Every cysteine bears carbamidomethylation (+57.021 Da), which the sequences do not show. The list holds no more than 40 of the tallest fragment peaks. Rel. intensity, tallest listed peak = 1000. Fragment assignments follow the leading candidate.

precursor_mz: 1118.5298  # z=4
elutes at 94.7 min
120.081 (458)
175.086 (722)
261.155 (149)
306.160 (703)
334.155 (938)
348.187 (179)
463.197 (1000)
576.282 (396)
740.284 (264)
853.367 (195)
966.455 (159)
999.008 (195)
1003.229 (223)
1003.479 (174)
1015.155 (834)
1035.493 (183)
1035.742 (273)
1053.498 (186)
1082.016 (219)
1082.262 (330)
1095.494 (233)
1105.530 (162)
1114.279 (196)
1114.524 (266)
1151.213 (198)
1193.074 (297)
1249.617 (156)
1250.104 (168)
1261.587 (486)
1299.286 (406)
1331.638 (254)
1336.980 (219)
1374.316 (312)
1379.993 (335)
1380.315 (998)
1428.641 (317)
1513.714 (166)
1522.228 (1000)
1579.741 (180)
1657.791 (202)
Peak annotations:
261.155: y3
348.187: y4
999.008: y17^2
1193.074: y21^2
1249.617: y22^2
1522.228: y27^2
1015.155: y27^3
1579.741: y28^2
1053.498: y28^3
1657.791: y30^2
1105.530: y30^3
1151.213: y31^3
1261.587: y34^3
1299.286: y35^3
1336.980: y36^3
1379.993: y37^3
334.155: b2
463.197: b3
576.282: b4
1428.641: b12
1513.714: y27-NH3^2
306.160: a2
1114.279: prec-NH3^4
120.081: imm(F)
1114.524: prec-NH3^4 13C
Candidate sequences:
  FWEIISDEHGVDPNGNYIGESDLQRERINVYYNEASGGK	strong
Modified residues: none | Share of listed intensity explained: 67% | Bond coverage: 13 of 38 | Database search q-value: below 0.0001 | Protein's organism: Trichoplusia ni | Observed mass: 4470.090 Da | Stretches of unproven order: F1-W2, S6-E8, G10-V11, P13-Y17, G19-D22, L23-A35, G37-K39

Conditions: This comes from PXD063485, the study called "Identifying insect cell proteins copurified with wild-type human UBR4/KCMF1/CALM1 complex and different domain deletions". Taxonomy: Trichoplusia ni. The sample: strain: High Five cells; material: purified recombinant human UBR4/KCMF1/CALM1 complex with copurified insect proteins; extract: HisTrap affinity and size-exclusion purification. Digestion enzyme: trypsin. Mass spectrometer: Orbitrap Exploris 480. Fragmentation method: HCD.